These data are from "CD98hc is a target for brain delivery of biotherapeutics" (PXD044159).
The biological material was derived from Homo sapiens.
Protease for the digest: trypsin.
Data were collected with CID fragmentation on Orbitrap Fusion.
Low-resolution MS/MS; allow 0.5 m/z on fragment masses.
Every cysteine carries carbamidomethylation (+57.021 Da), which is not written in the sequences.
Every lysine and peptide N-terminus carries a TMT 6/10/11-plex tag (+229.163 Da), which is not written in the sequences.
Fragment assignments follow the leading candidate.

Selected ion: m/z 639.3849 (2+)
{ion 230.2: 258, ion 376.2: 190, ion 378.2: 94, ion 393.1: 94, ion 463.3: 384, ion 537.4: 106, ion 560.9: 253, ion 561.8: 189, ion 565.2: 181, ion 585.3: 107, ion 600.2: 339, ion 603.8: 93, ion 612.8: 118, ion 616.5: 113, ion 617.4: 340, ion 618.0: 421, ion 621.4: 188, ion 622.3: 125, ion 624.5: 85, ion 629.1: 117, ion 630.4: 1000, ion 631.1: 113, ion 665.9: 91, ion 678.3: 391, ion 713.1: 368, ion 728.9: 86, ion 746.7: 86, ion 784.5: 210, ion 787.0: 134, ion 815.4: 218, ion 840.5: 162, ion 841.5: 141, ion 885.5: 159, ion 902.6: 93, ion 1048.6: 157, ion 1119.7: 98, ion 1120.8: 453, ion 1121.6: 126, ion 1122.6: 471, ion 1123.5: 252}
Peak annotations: 376.2 y1 | 463.3 y2 | 600.2 y3 | 713.1 y4 | 784.5 y5 | 885.5 y6 | 393.1 b1 | 565.2 b3 | 678.3 b4 | 815.4 b5 | 902.6 b6 | 630.4 parent-H2O++ | 631.1 parent-NH3++
Putative peptide: YTALHSK (prob. 0.99)
Elemental formula: C53[13C]8H98N12[15N]2O15
Precursor mass error: +0.6 ppm
Intensity explained: 43%
From protein: Microtubule-actin cross-linking factor 1, isoforms 1/2/3/4/5 (MACF1, Q9UPN3)
Protein's organism: Homo sapiens
Residues whose order the peaks leave open: none